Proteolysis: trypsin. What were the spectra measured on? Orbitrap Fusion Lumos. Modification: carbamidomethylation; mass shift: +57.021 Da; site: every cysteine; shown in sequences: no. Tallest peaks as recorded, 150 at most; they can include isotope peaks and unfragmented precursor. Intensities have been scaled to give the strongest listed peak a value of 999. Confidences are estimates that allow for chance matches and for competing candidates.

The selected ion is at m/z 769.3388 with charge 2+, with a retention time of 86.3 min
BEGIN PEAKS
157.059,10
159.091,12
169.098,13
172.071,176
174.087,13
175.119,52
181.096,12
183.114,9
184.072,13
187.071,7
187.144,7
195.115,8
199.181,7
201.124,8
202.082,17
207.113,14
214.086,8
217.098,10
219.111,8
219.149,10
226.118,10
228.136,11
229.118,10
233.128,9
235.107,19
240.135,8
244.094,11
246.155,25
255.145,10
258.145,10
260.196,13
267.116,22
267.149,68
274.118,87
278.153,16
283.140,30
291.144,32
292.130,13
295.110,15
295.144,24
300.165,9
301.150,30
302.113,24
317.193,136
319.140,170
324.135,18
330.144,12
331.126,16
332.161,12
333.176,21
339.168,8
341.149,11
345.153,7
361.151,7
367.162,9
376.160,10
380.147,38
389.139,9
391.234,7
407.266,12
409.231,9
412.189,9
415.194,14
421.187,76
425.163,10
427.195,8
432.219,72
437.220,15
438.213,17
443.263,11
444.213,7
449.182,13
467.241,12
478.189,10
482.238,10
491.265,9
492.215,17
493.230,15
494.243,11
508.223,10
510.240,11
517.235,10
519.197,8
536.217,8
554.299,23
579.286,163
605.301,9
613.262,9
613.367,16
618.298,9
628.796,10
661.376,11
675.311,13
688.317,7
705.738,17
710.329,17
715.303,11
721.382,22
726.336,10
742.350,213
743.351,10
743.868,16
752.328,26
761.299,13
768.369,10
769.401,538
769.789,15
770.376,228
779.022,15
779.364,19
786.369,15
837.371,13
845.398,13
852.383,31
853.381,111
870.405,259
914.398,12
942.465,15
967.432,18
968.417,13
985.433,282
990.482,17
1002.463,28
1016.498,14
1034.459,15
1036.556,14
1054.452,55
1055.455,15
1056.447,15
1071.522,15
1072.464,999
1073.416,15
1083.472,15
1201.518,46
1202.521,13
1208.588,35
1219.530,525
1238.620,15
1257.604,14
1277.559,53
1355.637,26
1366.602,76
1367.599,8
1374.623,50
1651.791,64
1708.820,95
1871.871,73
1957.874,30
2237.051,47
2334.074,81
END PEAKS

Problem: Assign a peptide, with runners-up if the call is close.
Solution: GNFFSDQYFDAAR (99%)

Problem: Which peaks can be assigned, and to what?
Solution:
ion	m/z
y9	1072.46
y10	1219.53
y8	985.43
y7	870.41
y6	742.35
b2	172.07
b3	319.14
y5	579.29
y3	317.19
y7-NH3	853.38
y11	1366.60
y4	432.22
internal-FF-CO	267.15
y9-H2O	1054.45
y1	175.12
y10-H2O	1201.52
a3	291.14
y2	246.16
internal-FF	295.14
b3-NH3	302.11
internal-FS	235.11
y8-H2O	967.43
internal-SDQ	331.13
y9-H2O isotope	1055.46
y4-NH3	415.19
internal-FS-CO	207.11
b4-NH3	449.18
y8-NH3	968.42
internal-QY	292.13
y10-H2O isotope	1202.52
internal-DQ	244.09
internal-FS-H2O	217.10
internal-FSDQ	478.19
y6 isotope	743.35
y3-NH3	300.17
b5-NH3	536.22
y7-NH3²⁺	427.20
y11 isotope	1367.60
internal-DA	187.07

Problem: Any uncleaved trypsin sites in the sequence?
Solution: No.

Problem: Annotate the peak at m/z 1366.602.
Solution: m/z 1366.602 represents y11, namely the last 11 residues (FFSDQYFDAAR), charge 1+.

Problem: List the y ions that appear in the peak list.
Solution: y1, y2, y3, y4, y5, y6, y7, y8, y9, y10 and y11.